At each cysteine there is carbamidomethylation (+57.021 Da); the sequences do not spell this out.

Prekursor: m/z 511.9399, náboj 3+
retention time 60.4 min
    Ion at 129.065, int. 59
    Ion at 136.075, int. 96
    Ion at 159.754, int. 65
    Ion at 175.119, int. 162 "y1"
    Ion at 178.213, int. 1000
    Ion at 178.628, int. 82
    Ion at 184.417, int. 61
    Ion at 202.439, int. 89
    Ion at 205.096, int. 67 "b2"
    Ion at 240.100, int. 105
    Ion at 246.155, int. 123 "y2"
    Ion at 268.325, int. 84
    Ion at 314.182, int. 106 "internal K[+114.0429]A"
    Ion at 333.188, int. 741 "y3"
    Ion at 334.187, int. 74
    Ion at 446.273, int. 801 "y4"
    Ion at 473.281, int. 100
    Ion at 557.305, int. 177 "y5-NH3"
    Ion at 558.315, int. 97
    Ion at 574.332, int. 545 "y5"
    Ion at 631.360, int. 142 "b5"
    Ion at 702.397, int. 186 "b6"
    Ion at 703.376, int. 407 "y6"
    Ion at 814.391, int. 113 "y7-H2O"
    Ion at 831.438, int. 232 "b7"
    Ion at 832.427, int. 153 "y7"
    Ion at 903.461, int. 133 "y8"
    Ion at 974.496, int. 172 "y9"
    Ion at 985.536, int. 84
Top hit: FGIK[+114.0429]AAEEQLSAR 0.99
PTMs: a diglycine remnant of ubiquitin on K4 | Mass error: +2.1 ppm | Explained intensity: 68% | Bonds covered: 10 of 12 | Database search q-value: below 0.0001 | Protein match: HAUS augmin-like complex subunit 1 (HAUS1, Q96CS2) | Protein positions: 194-206 | Measured neutral mass: 1532.798 Da

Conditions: The sample was obtained from Homo sapiens. Sample conditions: strain: HEK293T; material: cells; genotype: mysterin ATPase mutant (K2426A/K2775A) overexpression; extract: K-ε-GG ubiquitin remnant peptide enrichment. The proteins had been digested by trypsin. Mass spectrometer: Orbitrap Fusion Lumos. Fragmentation method: HCD.